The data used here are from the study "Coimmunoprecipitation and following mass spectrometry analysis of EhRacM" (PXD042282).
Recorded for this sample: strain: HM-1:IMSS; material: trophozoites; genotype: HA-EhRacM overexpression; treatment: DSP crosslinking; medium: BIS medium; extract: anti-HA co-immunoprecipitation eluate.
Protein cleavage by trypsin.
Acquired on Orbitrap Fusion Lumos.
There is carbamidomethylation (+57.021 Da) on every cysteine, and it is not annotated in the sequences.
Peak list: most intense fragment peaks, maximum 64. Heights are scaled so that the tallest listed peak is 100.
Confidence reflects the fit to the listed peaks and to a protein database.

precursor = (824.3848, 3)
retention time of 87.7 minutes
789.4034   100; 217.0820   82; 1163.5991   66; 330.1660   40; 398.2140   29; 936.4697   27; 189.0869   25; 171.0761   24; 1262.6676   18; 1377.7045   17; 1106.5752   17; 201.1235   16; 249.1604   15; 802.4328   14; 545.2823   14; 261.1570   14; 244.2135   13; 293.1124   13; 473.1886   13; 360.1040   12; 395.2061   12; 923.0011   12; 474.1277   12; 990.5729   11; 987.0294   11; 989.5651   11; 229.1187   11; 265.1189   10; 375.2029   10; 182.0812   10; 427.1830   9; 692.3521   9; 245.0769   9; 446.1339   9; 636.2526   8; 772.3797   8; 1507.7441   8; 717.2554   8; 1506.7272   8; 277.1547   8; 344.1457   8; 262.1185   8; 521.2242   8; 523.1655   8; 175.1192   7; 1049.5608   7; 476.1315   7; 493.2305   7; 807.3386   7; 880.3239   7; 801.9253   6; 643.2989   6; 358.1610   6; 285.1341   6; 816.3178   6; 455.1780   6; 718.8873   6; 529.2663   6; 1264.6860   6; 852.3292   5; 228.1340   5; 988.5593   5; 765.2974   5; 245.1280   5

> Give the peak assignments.
y6 at 789.4034 | b2 at 217.0820 | y10 at 1163.5991 | b3 at 330.1660 | y3 at 398.2140 | y7 at 936.4697 | a2 at 189.0869 | y11 at 1262.6676 | y12 at 1377.7045 | y9 at 1106.5752 | internal DL-CO at 201.1235 | internal LY-CO at 249.1604 | y4 at 545.2823 | y2 at 261.1570 | internal YE at 293.1124 | internal EDDL at 473.1886 | internal EDD at 360.1040 | y6^2 at 395.2061 | internal DL at 229.1187 | internal YE-CO at 265.1189 | internal GGLF at 375.2029 | y5 at 692.3521 | internal ED at 245.0769 | y6-NH3 at 772.3797 | y13 at 1506.7272 | internal LY at 277.1547 | internal DDL at 344.1457 | internal DLYE at 521.2242 | internal YEDD at 523.1655 | y8 at 1049.5608 | b4 at 493.2305 | internal PFFHN at 643.2989 | internal DLE at 358.1610 | internal FH at 285.1341 | b7 at 852.3292 | internal GGL at 228.1340 | internal FP at 245.1280

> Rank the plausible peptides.
* TDLYEDDLEDVGGLFPFFHNK 99%